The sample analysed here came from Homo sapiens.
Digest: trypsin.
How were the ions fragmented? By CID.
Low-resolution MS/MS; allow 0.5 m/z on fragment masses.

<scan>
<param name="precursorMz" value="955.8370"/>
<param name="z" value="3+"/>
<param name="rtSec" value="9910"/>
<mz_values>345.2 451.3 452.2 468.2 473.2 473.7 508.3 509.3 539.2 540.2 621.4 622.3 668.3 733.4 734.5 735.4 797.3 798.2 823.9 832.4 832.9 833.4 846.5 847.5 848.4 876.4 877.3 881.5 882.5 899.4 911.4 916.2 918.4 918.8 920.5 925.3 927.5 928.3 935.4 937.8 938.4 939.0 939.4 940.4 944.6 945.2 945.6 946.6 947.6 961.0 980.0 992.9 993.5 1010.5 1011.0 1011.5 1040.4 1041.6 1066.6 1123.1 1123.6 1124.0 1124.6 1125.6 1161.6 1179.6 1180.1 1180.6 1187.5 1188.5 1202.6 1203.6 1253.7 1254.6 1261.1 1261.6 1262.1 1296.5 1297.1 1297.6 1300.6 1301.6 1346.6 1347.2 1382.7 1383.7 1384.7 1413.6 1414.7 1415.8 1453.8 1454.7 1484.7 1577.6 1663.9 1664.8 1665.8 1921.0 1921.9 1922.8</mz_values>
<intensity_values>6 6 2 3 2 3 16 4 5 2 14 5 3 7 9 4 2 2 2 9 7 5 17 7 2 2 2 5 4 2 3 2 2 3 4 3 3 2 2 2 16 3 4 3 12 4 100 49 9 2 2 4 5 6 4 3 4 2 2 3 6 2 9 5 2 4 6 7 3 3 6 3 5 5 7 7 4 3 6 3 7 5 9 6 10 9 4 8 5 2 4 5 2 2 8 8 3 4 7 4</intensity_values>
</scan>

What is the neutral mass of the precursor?
With 1.00728 as the proton mass, (m/z − 1.00728) × 3 = 2864.489 Da.

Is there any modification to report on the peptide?
Yes. Modification entry: a TMTpro tag on the N-terminus and carbamidomethylation on C8.

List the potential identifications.
[+304.2071]-LEGELVPC[+57.0215]PLAEENEFILYAVR (confidence 0.99)

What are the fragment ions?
{"345.2": "y3", "508.3": "y4", "509.3": "y4 iso1", "621.4": "y5", "622.3": "y5 iso1", "733.4": "b4", "734.5": "y6", "735.4": "y6 iso1", "832.4": "y14(2+)", "846.5": "b5", "847.5": "b5 iso1", "881.5": "y7", "927.5": "b6-H2O", "928.3": "b6-H2O iso1", "945.6": "b6", "946.6": "b6 iso1", "961.0": "y16(2+)", "1066.6": "b16(2+)", "1124.6": "y9", "1125.6": "y9 iso1", "1179.6": "b18(2+)", "1202.6": "b8", "1203.6": "b8 iso1", "1253.7": "y10", "1254.6": "y10 iso1", "1261.1": "b19(2+)", "1346.6": "b21(2+)", "1382.7": "y11", "1383.7": "y11 iso1", "1453.8": "y12", "1663.9": "y14", "1664.8": "y14 iso1", "1921.0": "y16"}

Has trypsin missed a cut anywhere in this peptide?
No missed cleavages.

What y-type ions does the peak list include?
y3, y4, y5, y6, y7, y9, y10, y11, y12, y14 and y16.